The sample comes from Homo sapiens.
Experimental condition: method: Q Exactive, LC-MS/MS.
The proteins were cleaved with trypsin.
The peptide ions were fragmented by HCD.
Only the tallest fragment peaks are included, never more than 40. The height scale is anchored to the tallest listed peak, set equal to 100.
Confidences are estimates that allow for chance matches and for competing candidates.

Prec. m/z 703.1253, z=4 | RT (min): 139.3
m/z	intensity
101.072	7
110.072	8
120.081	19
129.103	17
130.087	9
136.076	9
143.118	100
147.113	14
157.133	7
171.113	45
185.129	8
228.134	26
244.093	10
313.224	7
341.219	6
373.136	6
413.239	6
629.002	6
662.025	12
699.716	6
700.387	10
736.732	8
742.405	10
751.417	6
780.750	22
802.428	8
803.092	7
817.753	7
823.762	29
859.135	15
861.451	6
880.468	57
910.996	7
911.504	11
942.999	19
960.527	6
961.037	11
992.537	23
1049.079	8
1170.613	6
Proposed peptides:
* AVGLEDQIVSQGIPM[+15.9949]RARMIHSLSGK (toss-up)
* AVGLEDQIVSQGIPMRARM[+15.9949]IHSLSGK (toss-up)
Protein: Kynurenine 3-monooxygenase (KMO, O15229)
Location: 68-93
Observed mass: 2808.472 Da
Fragment matches for the first candidate:
101.072	7	imm Q
110.072	8	imm H
120.081	19	?
129.103	17	y1-H2O
130.087	9	y1-NH3
136.076	9	?
143.118	100	a2
147.113	14	y1
157.133	7	?
171.113	45	b2
185.129	8	?
228.134	26	b3
244.093	10	int DQ
313.224	7	a4
341.219	6	b4
373.136	6	int EDQ
413.239	6	?
629.002	6	y17+++
662.025	12	y18+++
699.716	6	y19+++
700.387	10	?
736.732	8	?
742.405	10	y20+++
751.417	6	?
780.750	22	y21+++
802.428	8	?
803.092	7	?
817.753	7	?
823.762	29	y22+++
859.135	15	?
861.451	6	y23+++
880.468	57	y24+++
910.996	7	y17-CH4SO++
911.504	11	y17-CH4SO++ isotope
942.999	19	y17++
960.527	6	?
961.037	11	?
992.537	23	y18++
1049.079	8	y19++
1170.613	6	y21++